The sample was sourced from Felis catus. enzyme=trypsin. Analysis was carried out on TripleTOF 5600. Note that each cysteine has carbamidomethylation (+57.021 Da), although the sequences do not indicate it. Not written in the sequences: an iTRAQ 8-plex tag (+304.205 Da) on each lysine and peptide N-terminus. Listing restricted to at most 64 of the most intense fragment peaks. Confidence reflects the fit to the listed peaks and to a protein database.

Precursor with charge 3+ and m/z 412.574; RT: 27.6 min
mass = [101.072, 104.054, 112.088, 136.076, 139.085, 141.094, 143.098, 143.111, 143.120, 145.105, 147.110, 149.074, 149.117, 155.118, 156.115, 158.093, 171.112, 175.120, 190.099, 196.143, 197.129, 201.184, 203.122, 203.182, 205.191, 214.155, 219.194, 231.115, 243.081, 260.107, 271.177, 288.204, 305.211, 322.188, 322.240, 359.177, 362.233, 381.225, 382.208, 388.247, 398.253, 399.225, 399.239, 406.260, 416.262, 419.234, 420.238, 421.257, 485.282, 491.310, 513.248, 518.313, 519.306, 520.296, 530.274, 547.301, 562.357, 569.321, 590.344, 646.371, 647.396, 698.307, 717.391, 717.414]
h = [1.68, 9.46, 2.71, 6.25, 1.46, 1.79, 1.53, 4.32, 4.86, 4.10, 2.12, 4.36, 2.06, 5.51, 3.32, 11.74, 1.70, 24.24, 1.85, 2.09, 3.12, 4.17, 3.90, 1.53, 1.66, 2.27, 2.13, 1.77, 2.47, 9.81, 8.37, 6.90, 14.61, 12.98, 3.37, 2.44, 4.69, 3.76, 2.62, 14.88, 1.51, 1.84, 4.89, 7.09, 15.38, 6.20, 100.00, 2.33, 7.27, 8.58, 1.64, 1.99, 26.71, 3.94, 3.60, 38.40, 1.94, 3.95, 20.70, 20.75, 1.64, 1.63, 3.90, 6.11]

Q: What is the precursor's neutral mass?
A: Taking the proton mass 1.00728 off the m/z and then multiplying by 3 gives 1234.700 Da.

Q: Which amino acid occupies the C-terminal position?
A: It is arginine (R).

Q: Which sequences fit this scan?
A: DVAVMQLR (confidence 0.99)

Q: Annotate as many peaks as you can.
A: {"immonium Q": 101.072, "immonium M": 104.054, "immonium R-NH3": 112.088, "y1-NH3": 158.093, "internal VA": 171.112, "y1": 175.120, "internal VM-CO": 203.122, "internal VM": 231.115, "internal MQ": 260.107, "y2-NH3": 271.177, "y2": 288.204, "cleaved tag": 305.211, "internal VMQ": 359.177, "y3-H2O": 398.253, "y3-NH3": 399.239, "y3": 416.262, "b1": 420.238, "a2": 491.310, "b2": 519.306, "y4-NH3": 530.274, "y4": 547.301, "a3": 562.357, "b3": 590.344, "y5": 646.371, "y6": 717.414}

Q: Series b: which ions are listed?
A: b1, b2 and b3.

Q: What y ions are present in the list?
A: y1, y2, y3, y4, y5 and y6.